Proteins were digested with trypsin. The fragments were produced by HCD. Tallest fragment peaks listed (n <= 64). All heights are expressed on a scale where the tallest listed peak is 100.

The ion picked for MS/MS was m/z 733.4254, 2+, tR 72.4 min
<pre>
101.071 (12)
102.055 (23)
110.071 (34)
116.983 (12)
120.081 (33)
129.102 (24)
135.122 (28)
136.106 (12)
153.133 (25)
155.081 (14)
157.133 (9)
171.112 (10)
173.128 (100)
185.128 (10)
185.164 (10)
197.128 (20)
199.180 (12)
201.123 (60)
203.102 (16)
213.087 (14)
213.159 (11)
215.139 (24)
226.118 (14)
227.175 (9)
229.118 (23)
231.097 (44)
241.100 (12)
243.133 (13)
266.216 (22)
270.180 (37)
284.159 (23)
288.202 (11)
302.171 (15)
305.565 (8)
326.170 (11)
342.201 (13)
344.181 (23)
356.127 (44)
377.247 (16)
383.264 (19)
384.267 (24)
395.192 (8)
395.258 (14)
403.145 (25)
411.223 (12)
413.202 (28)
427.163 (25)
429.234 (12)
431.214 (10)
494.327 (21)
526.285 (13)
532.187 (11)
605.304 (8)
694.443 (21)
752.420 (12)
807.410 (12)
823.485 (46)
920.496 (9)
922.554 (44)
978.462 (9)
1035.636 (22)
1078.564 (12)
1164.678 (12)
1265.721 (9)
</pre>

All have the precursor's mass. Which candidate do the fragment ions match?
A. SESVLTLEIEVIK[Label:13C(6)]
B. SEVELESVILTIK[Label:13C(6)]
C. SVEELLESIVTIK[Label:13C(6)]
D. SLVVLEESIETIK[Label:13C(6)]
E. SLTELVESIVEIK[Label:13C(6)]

E; SLTELVESIVEIK[Label:13C(6)].

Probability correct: 0.99
Fragment matches: 153.133 = y1; 266.216 = y2; 395.258 = y3; 494.327 = y4; 694.443 = y6; 823.485 = y7; 922.554 = y8; 1035.636 = y9; 1164.678 = y10; 1265.721 = y11; 201.123 = b2; 302.171 = b3; 431.214 = b4; 135.122 = y1-H2O; 136.106 = y1-NH3; 377.247 = y3-H2O; 284.159 = b3-H2O; 413.202 = b4-H2O; 526.285 = b5-H2O; 173.128 = a2; 326.170 = LTE-H2O internal; 342.201 = ELV internal; 344.181 = LTE internal; 429.234 = LVES internal; 102.055 = imm(E)